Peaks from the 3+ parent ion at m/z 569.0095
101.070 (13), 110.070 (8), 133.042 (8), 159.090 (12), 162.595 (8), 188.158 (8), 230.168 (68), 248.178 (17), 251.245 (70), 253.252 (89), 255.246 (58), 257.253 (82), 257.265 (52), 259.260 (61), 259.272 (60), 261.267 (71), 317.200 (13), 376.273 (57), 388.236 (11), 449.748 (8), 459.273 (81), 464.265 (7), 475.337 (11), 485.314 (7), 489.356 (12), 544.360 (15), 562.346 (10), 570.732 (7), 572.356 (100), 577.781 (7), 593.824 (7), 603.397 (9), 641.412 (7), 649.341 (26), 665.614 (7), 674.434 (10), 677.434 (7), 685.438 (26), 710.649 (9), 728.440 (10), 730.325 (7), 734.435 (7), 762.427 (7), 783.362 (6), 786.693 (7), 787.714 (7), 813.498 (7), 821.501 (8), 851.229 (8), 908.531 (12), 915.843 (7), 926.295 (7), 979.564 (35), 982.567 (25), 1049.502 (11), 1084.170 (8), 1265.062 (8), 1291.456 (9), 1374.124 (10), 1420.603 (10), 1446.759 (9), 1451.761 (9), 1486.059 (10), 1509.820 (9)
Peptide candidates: {"(+229.16)-SAALIQQSTTVK(+229.16)": 0.99}
Theoretical neutral mass: 1704.0187 Da | Error: -7.1 ppm | Backbone bonds with an ion: 9 of 11 | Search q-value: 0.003 | Source protein: Large ribosomal subunit protein uL6 (MGAL_10B005528, A0A8B6D5A0) | Residues: 187-198 | Taxon: Mytilus galloprovincialis
Fragment annotation:
101.070 13 Q immonium
110.070 8 ?
133.042 8 ?
159.090 12 ?
162.595 8 ?
188.158 8 ?
230.168 68 whole tag
248.178 17 ?
251.245 70 ?
253.252 89 ?
255.246 58 ?
257.253 82 ?
257.265 52 ?
259.260 61 ?
259.272 60 ?
261.267 71 ?
317.200 13 b1
376.273 57 y1
388.236 11 b2
449.748 8 ?
459.273 81 b3
464.265 7 ?
475.337 11 y2
485.314 7 ?
489.356 12 ?
544.360 15 a4
562.346 10 ?
570.732 7 ?
572.356 100 b4
577.781 7 ?
593.824 7 ?
603.397 9 ?
641.412 7 ?
649.341 26 ?
665.614 7 ?
674.434 10 ?
677.434 7 y4
685.438 26 b5
710.649 9 ?
728.440 10 ?
730.325 7 ?
734.435 7 ?
762.427 7 ?
783.362 6 ?
786.693 7 ?
787.714 7 ?
813.498 7 b6
821.501 8 ?
851.229 8 ?
908.531 12 ?
915.843 7 ?
926.295 7 ?
979.564 35 ?
982.567 25 ?
1049.502 11 ?
1084.170 8 ?
1265.062 8 ?
1291.456 9 ?
1374.124 10 ?
1420.603 10 ?
1446.759 9 ?
1451.761 9 ?
1486.059 10 ?
1509.820 9 ?

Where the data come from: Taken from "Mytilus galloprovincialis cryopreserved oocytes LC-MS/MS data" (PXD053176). Sample: Mytilus galloprovincialis. Conditions of this sample: material: oocytes; multiplexed conditions: seawater control, DMSO 1.5 M, ethylene glycol 1.5 M, each cryoprotectant with flash freezing or monitored slow freezing; fraction: 7. The protease used was trypsin. The spectra were recorded on LTQ Orbitrap Elite.